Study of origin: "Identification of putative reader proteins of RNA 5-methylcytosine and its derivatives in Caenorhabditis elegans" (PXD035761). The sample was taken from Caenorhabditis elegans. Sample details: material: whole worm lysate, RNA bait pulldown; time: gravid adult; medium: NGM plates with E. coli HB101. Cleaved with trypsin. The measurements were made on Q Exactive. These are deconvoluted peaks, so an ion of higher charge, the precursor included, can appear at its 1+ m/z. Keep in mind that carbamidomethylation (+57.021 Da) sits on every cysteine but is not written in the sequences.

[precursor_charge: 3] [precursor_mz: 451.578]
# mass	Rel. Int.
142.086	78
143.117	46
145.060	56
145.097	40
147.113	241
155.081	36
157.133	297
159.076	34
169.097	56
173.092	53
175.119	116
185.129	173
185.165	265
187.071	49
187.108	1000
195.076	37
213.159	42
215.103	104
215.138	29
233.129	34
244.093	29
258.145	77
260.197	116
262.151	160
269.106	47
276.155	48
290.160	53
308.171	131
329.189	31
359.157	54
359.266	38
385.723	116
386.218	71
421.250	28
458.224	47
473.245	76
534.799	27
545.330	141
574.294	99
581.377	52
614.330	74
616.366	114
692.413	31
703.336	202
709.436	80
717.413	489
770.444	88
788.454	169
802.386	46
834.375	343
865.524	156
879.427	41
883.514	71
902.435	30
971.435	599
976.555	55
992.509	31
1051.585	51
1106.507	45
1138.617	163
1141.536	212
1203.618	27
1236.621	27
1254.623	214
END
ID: DVSGEGVQHALLK
Match confidence: high, 99%
Molecular formula: C58H97N17O20 | Monoisotopic mass: 1351.7096 Da | Share of listed intensity explained: 28% | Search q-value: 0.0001 | Protein: ATP-dependent Clp protease ATP-binding subunit clpX-like, mitochondrial (CELE_D2030.2, P90788) | Residues: 347-359 | Observed mass: 1351.712 Da | Stretches of unproven order: D1-V2, G6-V7, H9-L11
What each peak is:
ion	m/z
y(1)	147.113
a(2)	187.108
b(2)	215.103
int GEG	244.093
y(2)	260.197
b(4)	359.157
y(5)	581.377
y(6)-NH3	692.413
y(6)	709.436
y(8)	865.524
y(9)-H2O	976.555
y(10)	1051.585
y(11)	1138.617